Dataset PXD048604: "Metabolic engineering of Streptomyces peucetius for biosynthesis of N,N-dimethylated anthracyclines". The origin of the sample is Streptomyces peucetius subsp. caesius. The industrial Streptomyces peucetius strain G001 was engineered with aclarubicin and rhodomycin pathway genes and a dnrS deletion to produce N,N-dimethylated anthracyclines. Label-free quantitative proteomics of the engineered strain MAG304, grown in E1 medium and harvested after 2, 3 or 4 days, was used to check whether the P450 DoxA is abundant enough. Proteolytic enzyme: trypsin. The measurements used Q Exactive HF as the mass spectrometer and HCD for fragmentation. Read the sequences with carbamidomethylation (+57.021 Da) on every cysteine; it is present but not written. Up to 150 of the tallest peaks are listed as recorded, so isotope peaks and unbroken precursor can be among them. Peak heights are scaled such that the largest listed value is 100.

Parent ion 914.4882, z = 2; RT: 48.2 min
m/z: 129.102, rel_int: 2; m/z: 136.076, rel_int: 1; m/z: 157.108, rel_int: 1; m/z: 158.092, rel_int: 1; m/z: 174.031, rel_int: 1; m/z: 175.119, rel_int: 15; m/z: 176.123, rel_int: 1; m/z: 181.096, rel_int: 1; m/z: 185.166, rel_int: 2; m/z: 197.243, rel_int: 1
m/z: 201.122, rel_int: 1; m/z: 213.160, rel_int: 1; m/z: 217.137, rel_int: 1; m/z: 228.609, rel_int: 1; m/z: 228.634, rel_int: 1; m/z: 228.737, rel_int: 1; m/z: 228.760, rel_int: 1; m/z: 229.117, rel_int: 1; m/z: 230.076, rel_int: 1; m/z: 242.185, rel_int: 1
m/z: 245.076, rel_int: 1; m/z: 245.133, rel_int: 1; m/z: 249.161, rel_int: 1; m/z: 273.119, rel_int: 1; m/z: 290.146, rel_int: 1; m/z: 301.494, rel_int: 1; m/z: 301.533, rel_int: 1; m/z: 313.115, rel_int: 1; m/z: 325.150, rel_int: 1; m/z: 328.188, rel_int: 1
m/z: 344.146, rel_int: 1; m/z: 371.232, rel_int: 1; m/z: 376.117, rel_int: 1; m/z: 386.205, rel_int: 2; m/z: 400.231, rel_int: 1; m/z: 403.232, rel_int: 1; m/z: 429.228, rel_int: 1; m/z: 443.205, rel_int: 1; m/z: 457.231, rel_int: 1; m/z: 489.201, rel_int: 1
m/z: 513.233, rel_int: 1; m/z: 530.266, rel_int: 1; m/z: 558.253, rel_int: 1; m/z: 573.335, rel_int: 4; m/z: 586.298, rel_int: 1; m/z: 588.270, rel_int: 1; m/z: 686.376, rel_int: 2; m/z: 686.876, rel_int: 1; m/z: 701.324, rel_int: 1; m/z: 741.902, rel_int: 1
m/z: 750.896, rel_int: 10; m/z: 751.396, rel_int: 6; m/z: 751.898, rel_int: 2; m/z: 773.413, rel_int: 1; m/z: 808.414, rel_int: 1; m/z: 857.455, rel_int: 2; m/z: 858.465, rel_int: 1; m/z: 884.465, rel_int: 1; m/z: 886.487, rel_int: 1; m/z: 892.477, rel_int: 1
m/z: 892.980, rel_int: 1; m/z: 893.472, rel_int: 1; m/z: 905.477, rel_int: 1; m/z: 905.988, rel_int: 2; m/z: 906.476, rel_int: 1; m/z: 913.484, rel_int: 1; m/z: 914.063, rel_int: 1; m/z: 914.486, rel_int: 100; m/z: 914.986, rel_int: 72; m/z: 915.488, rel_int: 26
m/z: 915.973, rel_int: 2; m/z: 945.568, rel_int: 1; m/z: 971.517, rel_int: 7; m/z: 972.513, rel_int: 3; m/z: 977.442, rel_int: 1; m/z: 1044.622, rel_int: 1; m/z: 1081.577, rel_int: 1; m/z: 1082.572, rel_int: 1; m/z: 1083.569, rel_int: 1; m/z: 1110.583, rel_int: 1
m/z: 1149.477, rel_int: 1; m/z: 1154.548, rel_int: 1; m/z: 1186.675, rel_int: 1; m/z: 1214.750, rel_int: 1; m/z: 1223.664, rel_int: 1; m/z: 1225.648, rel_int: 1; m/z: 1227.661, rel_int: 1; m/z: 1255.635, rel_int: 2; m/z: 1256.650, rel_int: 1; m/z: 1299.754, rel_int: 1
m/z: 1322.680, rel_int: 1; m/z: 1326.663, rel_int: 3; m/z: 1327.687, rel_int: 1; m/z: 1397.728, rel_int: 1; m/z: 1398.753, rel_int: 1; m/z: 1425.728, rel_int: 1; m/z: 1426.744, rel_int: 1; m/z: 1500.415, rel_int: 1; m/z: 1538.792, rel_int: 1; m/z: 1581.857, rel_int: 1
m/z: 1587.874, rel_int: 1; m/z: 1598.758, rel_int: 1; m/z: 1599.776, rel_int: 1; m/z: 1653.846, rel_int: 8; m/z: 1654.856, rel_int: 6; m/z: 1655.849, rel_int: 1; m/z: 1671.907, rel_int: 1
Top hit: IVDEMLRPTAEAVLDR (prob. 0.99)
Elemental formula: C78H134N22O26S
Calculated mass: 1826.9560 Da
Precursor mass error: +3.2 ppm
Matched intensity: 85%
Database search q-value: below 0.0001
Ions assigned: 157.11 is y1-H2O; 158.09 is y1-NH3; 175.12 is y1; 176.12 is y1 iso1; 185.17 is a2; 201.12 is internal LD-CO; 213.16 is b2; 217.14 is internal ML-CO; 229.12 is internal LD; 245.08 is internal DE; 245.13 is internal ML; 273.12 is y2-NH3; 290.15 is y2; 328.19 is b3; 344.15 is internal VDE; 376.12 is internal DEM; 386.21 is y3-NH3; 403.23 is y3; 457.23 is b4; 489.20 is internal DEML; 573.34 is y5; 588.27 is b5; 686.38 is y12++; 686.88 is y12++ iso1; 750.90 is y13++; 751.40 is y13++ iso1; 751.90 is y13++ iso2; 773.41 is y7; 808.41 is y14++; 857.46 is b7; 858.47 is b7 iso1; 905.48 is precursor-H2O++; 914.49 is precursor++; 914.99 is precursor++ iso1; 915.49 is precursor++ iso2; 971.52 is y9; 972.51 is y9 iso1; 1110.58 is y10-NH3; 1223.66 is y11-NH3; 1255.64 is b11; 1326.66 is b12; 1425.73 is b13; 1653.85 is b15; 1654.86 is b15 iso1; 1655.85 is b15 iso2